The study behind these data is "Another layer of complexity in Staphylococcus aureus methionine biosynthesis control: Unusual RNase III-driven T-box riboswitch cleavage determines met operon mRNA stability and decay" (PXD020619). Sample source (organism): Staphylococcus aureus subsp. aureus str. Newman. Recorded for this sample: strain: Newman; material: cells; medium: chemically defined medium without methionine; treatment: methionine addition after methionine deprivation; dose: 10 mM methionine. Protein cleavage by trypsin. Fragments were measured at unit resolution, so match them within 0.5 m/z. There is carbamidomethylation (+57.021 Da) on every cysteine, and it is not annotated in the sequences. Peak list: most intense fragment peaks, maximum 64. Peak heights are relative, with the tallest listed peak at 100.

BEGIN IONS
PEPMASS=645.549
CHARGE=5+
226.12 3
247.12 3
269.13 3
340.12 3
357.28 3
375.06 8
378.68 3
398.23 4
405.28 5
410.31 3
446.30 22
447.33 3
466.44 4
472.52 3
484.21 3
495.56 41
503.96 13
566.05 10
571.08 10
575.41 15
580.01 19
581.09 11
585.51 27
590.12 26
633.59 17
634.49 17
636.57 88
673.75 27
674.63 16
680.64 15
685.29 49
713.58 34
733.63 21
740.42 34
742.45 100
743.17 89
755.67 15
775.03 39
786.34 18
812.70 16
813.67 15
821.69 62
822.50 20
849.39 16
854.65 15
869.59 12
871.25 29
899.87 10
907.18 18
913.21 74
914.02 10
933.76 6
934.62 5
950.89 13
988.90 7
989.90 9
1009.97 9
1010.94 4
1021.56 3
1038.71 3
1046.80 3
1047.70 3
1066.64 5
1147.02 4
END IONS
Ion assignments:
- y4, 446.30
- y5, 575.41
- y8^2, 466.44
- y9, 1046.80
- y13^2, 742.45
- y15^2, 849.39
- y16^2, 899.87
- y18^2, 1009.97
- y18^3, 673.75
- y20^3, 740.42
- y25^3, 913.21
- y26^3, 950.89
- b5, 585.51
- b8, 869.59
- b9^2, 503.96
- b15^2, 821.69
- b16^2, 871.25
- b3-18, 357.28
- b14-18^2, 755.67
- b15-18^2, 812.70
- y4 isotope, 447.33
Peptide: KMDLPNGIHSLGYTNVPVKLDKEVEGTIR
Probability correct: 0.99
Modified residues: none; Monoisotopic mass: 3222.7071 Da; Protein: Large ribosomal subunit protein bL9 (rplI, A6QD54); Species: Staphylococcus aureus; Measured neutral mass: 3222.709 Da